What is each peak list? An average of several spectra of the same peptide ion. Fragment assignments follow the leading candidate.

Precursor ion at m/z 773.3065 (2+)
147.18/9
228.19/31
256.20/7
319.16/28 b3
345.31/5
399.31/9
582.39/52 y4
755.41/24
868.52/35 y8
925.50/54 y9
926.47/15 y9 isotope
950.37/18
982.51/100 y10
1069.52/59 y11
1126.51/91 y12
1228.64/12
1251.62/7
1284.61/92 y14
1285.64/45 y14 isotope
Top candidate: TC(cam)GTGSGGGGGDFEMR
Estimated confidence: 0.99
Competing matches: none found
PTMs: carbamidomethylation on C2
Calculated mass: 1544.5984 Da
Cleavages seen: 8 of 15

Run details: The biological source of the sample is Zea mays. Ion dissociation was performed by HCD. Fragment masses are of low resolution, good to about 0.5 m/z.